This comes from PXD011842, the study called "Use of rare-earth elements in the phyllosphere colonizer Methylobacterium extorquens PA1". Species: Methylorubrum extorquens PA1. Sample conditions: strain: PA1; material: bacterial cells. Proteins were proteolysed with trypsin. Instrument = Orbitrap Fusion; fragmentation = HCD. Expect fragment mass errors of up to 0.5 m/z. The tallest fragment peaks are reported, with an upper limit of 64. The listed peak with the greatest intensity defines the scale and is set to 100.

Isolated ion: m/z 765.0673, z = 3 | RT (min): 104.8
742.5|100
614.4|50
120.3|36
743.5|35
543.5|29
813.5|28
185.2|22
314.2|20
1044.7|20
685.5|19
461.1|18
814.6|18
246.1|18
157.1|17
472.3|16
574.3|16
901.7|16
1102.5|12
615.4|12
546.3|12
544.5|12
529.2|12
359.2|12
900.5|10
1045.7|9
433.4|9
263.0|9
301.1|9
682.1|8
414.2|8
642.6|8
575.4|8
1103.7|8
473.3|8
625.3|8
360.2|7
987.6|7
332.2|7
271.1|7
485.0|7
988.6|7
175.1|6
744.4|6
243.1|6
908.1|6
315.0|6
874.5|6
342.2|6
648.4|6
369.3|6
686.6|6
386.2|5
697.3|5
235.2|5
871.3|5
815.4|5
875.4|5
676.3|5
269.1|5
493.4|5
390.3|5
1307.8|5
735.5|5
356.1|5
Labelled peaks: 742.5 (y_8), 614.4 (y_6), 120.3 (immonium F), 743.5 (y_8 13C), 543.5 (y_5), 813.5 (y_9), 185.2 (b_2), 314.2 (b_3), 1044.7 (y_12), 685.5 (y_7), 461.1 (b_4), 814.6 (y_9 13C), 246.1 (y_2), 157.1 (a_2 or y_1-H2O), 472.3 (y_4), 574.3 (b_5), 1102.5 (b_11), 615.4 (y_6 13C), 546.3 (a_5), 544.5 (y_5 13C), 359.2 (y_3), 900.5 (y_10), 1045.7 (y_12 13C), 575.4 (b_5 13C), 1103.7 (b_11 13C), 625.3 (b_12++), 175.1 (y_1), 908.1 (y_20-H2O++), 874.5 (b_9), 342.2 (y_3-NH3), 686.6 (y_7 13C), 697.3 (b_14++)
Sequence: ALEFLN[Deamidated]GGAIDFGSSAGAAALLAR [0.90]
Modifications: deamidation on N6
Monoisotopic mass: 2292.1750 Da
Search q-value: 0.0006
Neutral mass: 2292.180 Da
Stretches of unproven order: A1-L2, N6-A9, I10-D11, G13-S14